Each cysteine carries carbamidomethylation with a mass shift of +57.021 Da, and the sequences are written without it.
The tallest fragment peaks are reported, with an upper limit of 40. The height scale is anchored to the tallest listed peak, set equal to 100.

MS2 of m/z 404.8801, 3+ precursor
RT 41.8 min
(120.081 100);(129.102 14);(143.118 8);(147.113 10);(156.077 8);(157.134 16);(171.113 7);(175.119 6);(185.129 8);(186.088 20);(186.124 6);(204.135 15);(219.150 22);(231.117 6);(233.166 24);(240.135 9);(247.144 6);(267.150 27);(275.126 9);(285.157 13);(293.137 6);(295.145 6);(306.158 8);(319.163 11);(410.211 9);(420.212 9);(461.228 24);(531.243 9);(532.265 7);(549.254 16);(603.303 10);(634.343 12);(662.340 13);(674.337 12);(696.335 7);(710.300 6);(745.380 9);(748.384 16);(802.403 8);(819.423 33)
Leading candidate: FFVANTEKEK [very strong, 99%]
PTMs: none
Calculated mass: 1211.6186 Da
Mass error: -0.1 ppm
Intensity explained: 55%
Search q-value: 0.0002
Species: Caenorhabditis elegans
Precursor neutral mass: 1211.618 Da
Order not shown by the fragments: E7-E9
Ion assignments: imm. F (120.08), y7 (819.42), y4 2+ (267.15), int(FV-CO) (219.15), int(AN) (186.09), y6 (748.38), y1-H2O (129.10), int(VAN) (285.16), y5 (634.34), y1 (147.11), y7 2+ (410.21), y7-NH3 (802.40), int(VA-CO) (143.12), int(VA) (171.11), b2 (295.15), int(FV) (247.14)
Probably mixed in: AIANVAAAAPAHH/3 at m/z 405.22, with y1 (156.08), b2 (185.13), y2 (293.14), y4 (461.23), y5 (532.27), y6 (603.30), y7 (674.34), y8 (745.38)

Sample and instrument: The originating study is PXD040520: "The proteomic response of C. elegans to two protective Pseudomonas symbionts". Taxon: Caenorhabditis elegans. Proteins were cut into peptides with trypsin. Recorded with HCD fragmentation (instrument: Orbitrap Fusion Lumos).